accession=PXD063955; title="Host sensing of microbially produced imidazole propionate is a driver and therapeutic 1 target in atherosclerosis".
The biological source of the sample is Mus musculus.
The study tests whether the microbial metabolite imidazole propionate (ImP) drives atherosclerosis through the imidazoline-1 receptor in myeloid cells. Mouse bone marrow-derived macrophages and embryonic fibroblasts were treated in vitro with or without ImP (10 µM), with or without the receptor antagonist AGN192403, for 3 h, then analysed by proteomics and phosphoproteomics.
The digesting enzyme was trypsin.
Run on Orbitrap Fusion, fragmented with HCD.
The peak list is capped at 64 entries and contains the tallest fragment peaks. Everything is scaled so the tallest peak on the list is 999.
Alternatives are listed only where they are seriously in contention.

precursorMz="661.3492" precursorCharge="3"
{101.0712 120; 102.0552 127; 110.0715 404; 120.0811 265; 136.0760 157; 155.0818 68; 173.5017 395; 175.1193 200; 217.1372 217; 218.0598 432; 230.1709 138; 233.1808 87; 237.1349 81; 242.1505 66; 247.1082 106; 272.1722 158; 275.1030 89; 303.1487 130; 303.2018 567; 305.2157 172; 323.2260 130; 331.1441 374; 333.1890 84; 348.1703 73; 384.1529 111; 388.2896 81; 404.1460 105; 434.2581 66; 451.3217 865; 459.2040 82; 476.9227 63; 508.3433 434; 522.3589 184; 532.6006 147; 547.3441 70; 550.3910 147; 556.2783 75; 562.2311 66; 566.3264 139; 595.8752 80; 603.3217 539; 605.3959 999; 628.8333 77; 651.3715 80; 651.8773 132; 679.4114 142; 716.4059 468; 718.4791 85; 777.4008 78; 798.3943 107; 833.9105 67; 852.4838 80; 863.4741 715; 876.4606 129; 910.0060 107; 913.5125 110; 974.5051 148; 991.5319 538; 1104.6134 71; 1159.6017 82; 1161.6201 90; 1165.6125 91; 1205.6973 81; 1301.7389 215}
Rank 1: MLSSGVC(+57.02)TSNVQLPGK(+304.21)
Match probability: 0.70
Other possibilities: something else - 0.30
Identified fragments:
* 451.3217 = y1
* 508.3433 = y2
* 605.3959 = y3
* 303.2018 = y3++
* 718.4791 = y4
* 217.1372 = a2
* 991.5319 = parent++
* 101.0712 = Imm-Q
* 305.2157 = whole tag